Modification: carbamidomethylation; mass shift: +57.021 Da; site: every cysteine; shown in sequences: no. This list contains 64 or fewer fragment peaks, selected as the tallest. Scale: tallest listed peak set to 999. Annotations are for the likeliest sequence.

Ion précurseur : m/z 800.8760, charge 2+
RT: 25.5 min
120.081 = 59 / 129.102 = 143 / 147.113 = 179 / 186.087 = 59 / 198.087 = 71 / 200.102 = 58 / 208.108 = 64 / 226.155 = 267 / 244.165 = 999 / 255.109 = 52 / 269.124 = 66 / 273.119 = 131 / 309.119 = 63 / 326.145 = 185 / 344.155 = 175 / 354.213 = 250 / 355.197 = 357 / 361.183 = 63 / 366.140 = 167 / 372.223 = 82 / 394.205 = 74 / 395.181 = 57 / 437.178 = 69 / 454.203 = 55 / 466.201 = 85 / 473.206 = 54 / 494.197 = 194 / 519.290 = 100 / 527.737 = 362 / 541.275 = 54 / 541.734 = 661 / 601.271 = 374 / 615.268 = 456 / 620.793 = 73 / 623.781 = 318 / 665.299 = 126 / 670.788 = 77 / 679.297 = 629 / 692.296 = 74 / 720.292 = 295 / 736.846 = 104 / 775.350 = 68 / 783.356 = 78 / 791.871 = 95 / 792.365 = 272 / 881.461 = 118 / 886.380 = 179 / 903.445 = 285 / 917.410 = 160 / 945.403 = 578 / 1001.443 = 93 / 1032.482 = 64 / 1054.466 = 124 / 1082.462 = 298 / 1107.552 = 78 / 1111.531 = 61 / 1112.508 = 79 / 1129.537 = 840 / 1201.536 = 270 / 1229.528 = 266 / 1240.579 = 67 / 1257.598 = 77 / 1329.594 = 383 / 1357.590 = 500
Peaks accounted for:
mz,ion
147.113,y1 +K
244.165,y2 +P
372.223,y3 +Q
519.290,y4 +F
881.461,y7 +PQH
1032.482,y8 +E[+21.9819]
1129.537,y9 +P
1257.598,y10 +Q
736.846,y13^2 +GSA
186.087,b3 +GAG
273.119,b4 +S
344.155,b5 +A
720.292,b8 +QPE[+21.9819]
945.403,b10 +PQ
1082.462,b11 +H
541.734,b11^2
1229.528,b12 +F
615.268,b12^2
1357.590,b13 +Q
679.297,b13^2
129.102,y1-18
226.155,y2-18
354.213,y3-18
355.197,y3-17
1111.531,y9-18
1112.508,y9-17
1240.579,y10-17
620.793,y10-17^2
255.109,b4-18
326.145,b5-18
454.203,b6-18
670.788,b13-17^2
692.296,a8
917.410,a10
1054.466,a11
1201.536,a12
1329.594,a13
791.871,parent-18^2
792.365,parent-17^2
200.102,internal AQ
120.081,imm. F
Proposed sequence: GAGSAQPEPQHFQPK + a sodium ion in place of a proton (+21.982 Da) (site open)
Probability correct: 90%
Not ruled out: none
Observed mass: 1599.737 Da

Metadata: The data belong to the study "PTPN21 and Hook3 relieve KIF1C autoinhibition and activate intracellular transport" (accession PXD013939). The material is from Homo sapiens. Crosslinking mass spectrometry of purified recombinant human KIF1C-GFP to probe intramolecular autoinhibitory contacts between motor domain and stalk. KIF1C was crosslinked alone at physiological salt, alone at high salt, or together with the PTPN21 FERM domain, using BS3 or EDC crosslinkers. Conditions of this sample: material: purified recombinant KIF1C-GFP; treatment: none (KIF1C alone); salt: 150 mM NaCl. The enzyme used for digestion was trypsin. Instrument used: Orbitrap Fusion.